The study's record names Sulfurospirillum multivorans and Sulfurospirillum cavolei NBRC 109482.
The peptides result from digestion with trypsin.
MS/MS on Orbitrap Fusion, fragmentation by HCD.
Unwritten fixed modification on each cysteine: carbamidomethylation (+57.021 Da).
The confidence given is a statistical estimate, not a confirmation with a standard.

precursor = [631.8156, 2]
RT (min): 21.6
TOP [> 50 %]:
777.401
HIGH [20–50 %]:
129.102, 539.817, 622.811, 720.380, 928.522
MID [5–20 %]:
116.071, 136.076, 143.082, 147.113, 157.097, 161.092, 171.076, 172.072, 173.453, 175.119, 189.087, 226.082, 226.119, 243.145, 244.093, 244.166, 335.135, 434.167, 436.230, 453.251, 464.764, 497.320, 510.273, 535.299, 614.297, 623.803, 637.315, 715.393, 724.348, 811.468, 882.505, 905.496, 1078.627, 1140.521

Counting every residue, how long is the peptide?
11 residues.

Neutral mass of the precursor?
From (m/z − 1.00728) × 2 we get 1261.617 Da.

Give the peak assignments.
175.119 = y1, 226.082 = b2-H2O, 243.145 = int NK, 244.093 = b2, 436.230 = y3, 453.251 = y8++, 510.273 = y9++, 535.299 = y4, 622.811 = p-H2O++, 720.380 = y6, 777.401 = y7, 905.496 = y8

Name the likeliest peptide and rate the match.
ENNKGGQVNFR
How sure: 99%

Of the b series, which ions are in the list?
b2.